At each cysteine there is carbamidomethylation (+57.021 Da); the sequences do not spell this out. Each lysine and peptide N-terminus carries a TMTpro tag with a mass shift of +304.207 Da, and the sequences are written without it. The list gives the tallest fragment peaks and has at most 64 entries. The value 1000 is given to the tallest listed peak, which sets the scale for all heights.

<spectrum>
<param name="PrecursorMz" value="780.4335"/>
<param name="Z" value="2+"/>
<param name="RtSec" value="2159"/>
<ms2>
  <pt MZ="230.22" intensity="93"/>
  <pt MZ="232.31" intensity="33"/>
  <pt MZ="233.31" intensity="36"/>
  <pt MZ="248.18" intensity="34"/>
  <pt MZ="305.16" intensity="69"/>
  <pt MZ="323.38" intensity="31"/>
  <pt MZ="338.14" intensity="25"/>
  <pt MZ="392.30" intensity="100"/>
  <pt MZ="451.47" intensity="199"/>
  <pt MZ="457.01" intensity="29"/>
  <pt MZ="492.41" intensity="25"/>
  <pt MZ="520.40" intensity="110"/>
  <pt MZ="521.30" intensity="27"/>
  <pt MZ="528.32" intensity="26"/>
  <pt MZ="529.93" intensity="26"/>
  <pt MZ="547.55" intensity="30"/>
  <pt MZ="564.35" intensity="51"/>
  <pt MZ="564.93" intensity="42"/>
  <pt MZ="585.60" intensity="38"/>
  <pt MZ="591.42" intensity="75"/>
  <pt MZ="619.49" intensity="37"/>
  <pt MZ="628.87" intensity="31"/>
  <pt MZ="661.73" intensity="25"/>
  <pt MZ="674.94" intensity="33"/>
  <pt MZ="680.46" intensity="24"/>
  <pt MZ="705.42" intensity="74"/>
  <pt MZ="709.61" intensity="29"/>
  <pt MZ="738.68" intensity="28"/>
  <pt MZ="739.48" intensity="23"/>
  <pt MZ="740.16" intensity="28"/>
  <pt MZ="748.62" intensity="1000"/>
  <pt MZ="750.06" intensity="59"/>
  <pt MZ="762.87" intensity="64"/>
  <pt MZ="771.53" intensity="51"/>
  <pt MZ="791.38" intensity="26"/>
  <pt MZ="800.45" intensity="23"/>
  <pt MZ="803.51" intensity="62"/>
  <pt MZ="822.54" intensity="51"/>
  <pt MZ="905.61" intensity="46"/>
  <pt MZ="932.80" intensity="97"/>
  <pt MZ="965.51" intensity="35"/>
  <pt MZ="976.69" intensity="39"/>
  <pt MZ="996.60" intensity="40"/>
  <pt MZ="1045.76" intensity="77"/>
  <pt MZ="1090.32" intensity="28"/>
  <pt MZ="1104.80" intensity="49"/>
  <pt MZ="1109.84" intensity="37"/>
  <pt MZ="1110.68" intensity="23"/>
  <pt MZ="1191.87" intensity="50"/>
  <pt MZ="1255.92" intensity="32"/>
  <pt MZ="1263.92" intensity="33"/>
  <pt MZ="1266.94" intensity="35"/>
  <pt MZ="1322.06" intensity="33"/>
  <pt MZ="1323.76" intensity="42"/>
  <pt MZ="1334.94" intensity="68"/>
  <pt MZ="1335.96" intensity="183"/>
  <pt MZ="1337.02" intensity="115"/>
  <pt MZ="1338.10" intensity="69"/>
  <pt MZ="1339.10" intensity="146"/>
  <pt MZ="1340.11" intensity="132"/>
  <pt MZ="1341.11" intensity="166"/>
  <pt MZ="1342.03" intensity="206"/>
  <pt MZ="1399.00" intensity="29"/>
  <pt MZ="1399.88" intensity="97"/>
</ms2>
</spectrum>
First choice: SQAM[Oxidation]EELK
Confidence: high
Calculated mass: 1558.8522 Da
Precursor error: +0.2 ppm
Taxon: Mus musculus
Observed mass: 1558.852 Da
Ions assigned:
ion	m/z
b1	392.30
y1	451.47
a2	492.41
b2	520.40
b2 isotope	521.30
y2	564.35
b3	591.42
precursor-H2O²⁺	771.53
y4	822.54
b6	996.60

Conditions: The sample under study is from Mus musculus. The sample: material: cerebellum; tmt mix: wild type and Fmr1 knockout. Protein digestion was performed with trypsin. Recorded with HCD fragmentation (instrument: Orbitrap Eclipse). The fragment scans are low resolution (about ±0.5 m/z).